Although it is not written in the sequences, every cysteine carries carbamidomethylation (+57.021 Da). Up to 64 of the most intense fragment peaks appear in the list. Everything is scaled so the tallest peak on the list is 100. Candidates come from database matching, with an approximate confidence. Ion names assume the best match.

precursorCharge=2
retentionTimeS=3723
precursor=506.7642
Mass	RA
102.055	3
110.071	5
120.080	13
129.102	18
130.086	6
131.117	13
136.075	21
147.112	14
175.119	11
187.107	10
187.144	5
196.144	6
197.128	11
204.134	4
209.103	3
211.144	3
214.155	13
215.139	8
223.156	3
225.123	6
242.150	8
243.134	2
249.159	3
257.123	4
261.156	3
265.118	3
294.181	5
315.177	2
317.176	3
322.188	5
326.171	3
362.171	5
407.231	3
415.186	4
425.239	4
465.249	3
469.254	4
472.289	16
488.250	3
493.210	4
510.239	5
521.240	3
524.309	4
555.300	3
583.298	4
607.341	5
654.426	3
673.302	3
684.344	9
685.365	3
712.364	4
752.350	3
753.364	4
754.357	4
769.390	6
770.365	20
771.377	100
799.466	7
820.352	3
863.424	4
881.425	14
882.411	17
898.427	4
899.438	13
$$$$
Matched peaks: 120.080 is imm(F), 175.119 is y1, 214.155 is a2, 225.123 is b2-NH3, 242.150 is b2, 322.188 is y2, 469.254 is y3, 583.298 is y4, 684.344 is y5, 753.364 is y6-H2O, 754.357 is y6-NH3, 771.377 is y6, 881.425 is y7-H2O, 882.411 is y7-NH3, 899.438 is y7
Match: LQSTNFFR (prob. 0.99)
Formula: C46H69N13O13
Monoisotopic mass: 1011.5138 Da
Precursor mass error: +0.1 ppm
Bonds covered: 7 of 7
Stretches of unproven order: none

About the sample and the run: Sample details: organism: Lepyronia quadrangularis; material: spermatostyles (pooled from several males); extract: SDS-PAGE gel slice, in-gel tryptic digest; fraction: gel slice 3. Digestion of the proteins employed trypsin. Acquisition instrument: Orbitrap Fusion Lumos.